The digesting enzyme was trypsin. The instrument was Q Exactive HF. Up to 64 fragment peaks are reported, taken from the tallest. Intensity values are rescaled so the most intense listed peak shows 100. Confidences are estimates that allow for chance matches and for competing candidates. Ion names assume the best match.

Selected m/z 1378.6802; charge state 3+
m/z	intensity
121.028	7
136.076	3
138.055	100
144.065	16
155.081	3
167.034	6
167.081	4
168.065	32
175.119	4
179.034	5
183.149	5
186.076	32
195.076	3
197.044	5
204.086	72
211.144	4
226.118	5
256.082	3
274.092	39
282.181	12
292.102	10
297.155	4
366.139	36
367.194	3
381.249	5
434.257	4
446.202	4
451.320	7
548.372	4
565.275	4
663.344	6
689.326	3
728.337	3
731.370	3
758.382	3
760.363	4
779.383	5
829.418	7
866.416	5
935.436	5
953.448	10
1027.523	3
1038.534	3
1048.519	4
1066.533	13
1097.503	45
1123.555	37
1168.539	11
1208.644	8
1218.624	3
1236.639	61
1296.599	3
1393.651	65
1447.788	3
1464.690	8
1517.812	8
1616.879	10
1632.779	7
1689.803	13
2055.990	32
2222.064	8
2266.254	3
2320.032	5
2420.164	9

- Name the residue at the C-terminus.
  Residue: arginine (R).

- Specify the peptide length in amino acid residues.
  Residue count: 40.

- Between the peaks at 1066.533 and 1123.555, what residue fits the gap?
  Gap 57.022: glycine (G), residue mass 57.021.

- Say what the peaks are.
  y(1): 175.119
y(5): 565.275
y(6): 728.337
y(10): 1097.503
y(11): 1168.539
y(13): 1296.599
y(14): 1393.651
y(15): 1464.690
y(17): 1632.779
y(18): 1689.803
y(22): 2055.990
y(24): 2320.032
b(1): 434.257
b(5): 779.383
b(6): 866.416
b(7): 953.448
b(8): 1066.533
b(9): 1123.555
b(10): 1236.639
b(13): 1517.812
b(14): 1616.879
y(24)-H3PO4: 2222.064
y(26)-H3PO4: 2420.164
b(7)-H2O: 935.436
b(8)-H2O: 1048.519
b(10)-H2O: 1218.624
a(8): 1038.534
a(10): 1208.644
int. GP: 155.081
int. IP-CO: 183.149
int. IP: 211.144
int. AGP: 226.118
int. PIA: 282.181
int. AGPA: 297.155
int. PPTA: 367.194
int. IGIP: 381.249
Imm-Y: 136.076

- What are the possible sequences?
  * [+304.2071]-ENSGSSSIGIPIAVPTPS[+79.9663]PPTAGPAAPGAAPGSQYGTMTR - 85%
* [+304.2071]-ENSGSSSIGIPIAVPT[+79.9663]PSPPTAGPAAPGAAPGSQYGTMTR - 10%